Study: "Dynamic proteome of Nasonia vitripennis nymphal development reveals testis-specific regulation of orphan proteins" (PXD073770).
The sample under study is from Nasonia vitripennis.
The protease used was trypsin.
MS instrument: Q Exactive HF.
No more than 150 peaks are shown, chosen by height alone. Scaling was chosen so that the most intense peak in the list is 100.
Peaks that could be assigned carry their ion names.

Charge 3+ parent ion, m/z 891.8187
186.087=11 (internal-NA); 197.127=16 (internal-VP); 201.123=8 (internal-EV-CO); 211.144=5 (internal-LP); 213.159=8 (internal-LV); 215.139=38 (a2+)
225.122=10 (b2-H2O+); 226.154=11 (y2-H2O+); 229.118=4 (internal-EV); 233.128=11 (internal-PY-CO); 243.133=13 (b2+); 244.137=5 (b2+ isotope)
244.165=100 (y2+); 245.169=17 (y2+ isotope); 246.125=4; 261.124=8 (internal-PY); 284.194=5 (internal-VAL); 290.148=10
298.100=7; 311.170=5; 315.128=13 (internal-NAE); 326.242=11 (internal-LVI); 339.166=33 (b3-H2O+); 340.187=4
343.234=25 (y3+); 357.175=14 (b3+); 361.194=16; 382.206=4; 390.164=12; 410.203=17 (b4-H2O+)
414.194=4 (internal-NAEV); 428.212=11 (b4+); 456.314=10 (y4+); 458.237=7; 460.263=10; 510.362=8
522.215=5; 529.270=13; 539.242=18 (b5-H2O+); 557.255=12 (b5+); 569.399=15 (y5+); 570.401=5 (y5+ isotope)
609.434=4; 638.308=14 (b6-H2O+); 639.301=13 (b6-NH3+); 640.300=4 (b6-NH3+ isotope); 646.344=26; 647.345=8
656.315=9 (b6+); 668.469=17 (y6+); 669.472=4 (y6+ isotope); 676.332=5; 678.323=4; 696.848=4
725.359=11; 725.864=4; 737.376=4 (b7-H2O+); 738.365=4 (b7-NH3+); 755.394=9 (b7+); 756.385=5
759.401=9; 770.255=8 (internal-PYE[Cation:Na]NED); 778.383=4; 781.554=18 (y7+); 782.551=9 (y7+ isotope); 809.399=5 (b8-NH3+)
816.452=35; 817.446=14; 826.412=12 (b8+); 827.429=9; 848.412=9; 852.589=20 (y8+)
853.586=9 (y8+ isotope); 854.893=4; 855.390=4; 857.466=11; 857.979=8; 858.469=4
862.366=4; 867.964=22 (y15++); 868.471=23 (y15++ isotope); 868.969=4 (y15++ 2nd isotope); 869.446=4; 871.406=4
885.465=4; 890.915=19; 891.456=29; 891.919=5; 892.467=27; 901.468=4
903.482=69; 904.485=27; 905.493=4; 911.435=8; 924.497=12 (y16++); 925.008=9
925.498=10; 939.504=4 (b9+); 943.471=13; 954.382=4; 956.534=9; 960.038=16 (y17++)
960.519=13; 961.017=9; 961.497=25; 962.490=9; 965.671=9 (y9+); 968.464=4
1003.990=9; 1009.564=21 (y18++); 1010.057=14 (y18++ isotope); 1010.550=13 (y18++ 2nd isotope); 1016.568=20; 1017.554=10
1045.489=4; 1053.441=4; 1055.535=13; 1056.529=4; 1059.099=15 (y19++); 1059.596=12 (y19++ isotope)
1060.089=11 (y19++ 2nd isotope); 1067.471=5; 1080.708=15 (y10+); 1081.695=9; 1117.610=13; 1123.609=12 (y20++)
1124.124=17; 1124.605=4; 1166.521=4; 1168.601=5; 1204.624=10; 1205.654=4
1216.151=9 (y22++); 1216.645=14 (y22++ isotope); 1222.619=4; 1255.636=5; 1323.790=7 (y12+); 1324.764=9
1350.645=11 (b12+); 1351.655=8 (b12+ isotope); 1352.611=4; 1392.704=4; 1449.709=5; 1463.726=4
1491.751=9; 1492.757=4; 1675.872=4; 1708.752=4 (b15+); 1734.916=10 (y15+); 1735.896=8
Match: ELNAEVVALPYENEDLALVIIVPK plus a sodium ion in place of a proton (+21.982 Da), site not determined
Probability: 90%
Next best: none